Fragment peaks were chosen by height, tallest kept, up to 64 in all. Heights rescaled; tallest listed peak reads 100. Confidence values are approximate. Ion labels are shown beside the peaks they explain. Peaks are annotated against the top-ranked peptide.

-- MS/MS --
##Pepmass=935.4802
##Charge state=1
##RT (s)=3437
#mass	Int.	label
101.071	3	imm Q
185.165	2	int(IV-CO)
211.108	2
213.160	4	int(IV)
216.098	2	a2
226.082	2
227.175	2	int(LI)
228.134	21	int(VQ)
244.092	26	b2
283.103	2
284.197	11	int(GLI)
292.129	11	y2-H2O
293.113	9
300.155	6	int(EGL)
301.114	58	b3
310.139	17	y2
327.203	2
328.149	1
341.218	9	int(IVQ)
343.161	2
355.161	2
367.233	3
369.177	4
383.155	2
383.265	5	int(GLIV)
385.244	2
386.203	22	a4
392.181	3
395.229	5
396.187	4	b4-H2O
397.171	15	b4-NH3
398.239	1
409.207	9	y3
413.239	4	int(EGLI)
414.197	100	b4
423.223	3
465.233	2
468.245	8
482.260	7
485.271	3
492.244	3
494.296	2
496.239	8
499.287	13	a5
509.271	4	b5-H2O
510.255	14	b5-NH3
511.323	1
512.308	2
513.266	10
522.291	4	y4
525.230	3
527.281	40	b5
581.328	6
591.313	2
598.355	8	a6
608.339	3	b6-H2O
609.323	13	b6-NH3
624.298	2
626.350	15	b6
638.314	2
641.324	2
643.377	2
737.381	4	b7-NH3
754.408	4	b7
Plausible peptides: {"NEGLIVQY": "confident"}
Formula: C42H66N10O14
Calculated mass: 934.4760 Da
Intensity explained: 81%
Cleavages seen: 6 of 7
Source protein: Reelin (RELN, P78509)
Position in protein: 1528-1535
Species: Homo sapiens
Order not shown by the fragments: N1-E2

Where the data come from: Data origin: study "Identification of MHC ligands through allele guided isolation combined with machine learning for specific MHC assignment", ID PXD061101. The sample analysed here came from Homo sapiens. Prep note: protease digestion skipped. Fragmentation: HCD; instrument: Q Exactive.